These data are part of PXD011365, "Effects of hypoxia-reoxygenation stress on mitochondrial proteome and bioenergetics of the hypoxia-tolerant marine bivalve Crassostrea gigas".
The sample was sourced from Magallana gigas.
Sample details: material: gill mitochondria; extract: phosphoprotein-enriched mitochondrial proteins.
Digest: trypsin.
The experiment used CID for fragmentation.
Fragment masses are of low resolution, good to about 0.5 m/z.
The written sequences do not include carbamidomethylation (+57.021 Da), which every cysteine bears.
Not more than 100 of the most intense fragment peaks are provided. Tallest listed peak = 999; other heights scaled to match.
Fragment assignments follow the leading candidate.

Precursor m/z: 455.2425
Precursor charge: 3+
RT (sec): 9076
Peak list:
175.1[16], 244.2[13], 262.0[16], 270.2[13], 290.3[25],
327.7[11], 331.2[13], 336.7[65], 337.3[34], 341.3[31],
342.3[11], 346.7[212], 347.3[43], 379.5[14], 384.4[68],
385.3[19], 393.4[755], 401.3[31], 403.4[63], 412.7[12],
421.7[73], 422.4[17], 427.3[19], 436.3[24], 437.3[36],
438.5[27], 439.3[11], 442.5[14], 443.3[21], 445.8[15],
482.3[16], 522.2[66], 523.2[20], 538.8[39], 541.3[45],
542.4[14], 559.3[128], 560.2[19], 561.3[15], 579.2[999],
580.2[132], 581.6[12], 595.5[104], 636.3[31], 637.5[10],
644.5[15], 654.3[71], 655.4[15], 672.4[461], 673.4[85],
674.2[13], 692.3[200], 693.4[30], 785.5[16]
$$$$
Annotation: 522.2 is y(4); 579.2 is y(5) +G; 290.3 is y(5) 2+; 692.3 is y(6) +L; 346.7 is y(6) 2+; 403.4 is y(7) 2+ +L; 538.8 is y(10) 2+ +LSA; 595.5 is y(11) 2+ +L; 401.3 is b(4); 559.3 is b(6) +SA; 672.4 is b(7) +L; 336.7 is b(7) 2+; 393.4 is b(8) 2+ +L; 421.7 is b(9) 2+ +G; 541.3 is b(6)-H2O; 654.3 is b(7)-H2O; 523.2 is y(4) isotope; 542.4 is b(6)-H2O isotope; 560.2 is b(6) isotope; 580.2 is y(5) isotope; 655.4 is b(7)-H2O isotope; 673.4 is b(7) isotope; 693.4 is y(6) isotope
Leading candidate: SSLLSALLGEMDK (99%)
PTMs: none
Intensity explained: 85%
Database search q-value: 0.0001
Measured neutral mass: 1362.706 Da
Stretches of unproven order: S5-A6, E10-K13